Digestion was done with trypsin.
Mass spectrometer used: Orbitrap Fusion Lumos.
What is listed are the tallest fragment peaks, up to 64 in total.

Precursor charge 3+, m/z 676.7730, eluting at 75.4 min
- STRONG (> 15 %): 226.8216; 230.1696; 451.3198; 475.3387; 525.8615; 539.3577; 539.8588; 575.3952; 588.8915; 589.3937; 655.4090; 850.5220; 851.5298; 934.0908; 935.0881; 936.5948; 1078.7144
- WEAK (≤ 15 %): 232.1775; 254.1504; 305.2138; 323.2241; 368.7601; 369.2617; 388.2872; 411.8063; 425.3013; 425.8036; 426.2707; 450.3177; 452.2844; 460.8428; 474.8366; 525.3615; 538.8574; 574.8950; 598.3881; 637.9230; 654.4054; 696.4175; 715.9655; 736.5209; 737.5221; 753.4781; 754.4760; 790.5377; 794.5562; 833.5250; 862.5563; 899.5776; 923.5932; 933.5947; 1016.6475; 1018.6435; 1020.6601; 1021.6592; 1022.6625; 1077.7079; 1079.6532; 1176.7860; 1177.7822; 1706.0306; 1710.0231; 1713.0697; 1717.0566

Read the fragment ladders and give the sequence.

The neutral mass is 2027.297 Da for the 3+ precursor at m/z 676.7730.

y-ion ladder, read starting at the C-terminus, from H2O plus a proton (19.018):
y1 451.3198: +432.3020 = K(+304.21)
y2 598.3881: +147.0683 = F
y3 655.4090: +57.0209 = G
y4 754.4760: +99.0670 = V
y5 851.5298: +97.0538 = P
Remainder from the last y ion to MH+: 1176.77 = an open gap

Reading from the N-terminal end, the b series starts at a proton (1.007):
b1 737.5221: +736.5148 = K(+304.21) with the terminal +304.21
b 1078.7144: +341.1923 = an open gap
b 1177.7822: +99.0678 = V

That gives (tmtpro)-K(tmtpro)[341.1923]VPVGFK(tmtpro); these steps do not settle the rest.

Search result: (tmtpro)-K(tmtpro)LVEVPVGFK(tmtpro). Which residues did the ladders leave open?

LVE weighs 341.195, for the gap of 341.1923.
The whole peptide comes to 2027.296 Da, against 2027.297 measured.

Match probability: 0.99
Fragment assignments: 254.1504 is internal PVG, 305.2138 is whole tag, 369.2617 is b1^2, 425.8036 is b2^2, 426.2707 is y5^2, 451.3198 is y1, 475.3387 is b3^2, 539.8588 is b4^2, 589.3937 is b5^2, 598.3881 is y2, 637.9230 is b6^2, 655.4090 is y3, 715.9655 is b8^2, 737.5221 is b1, 754.4760 is y4, 851.5298 is y5, 1078.7144 is b4, 1177.7822 is b5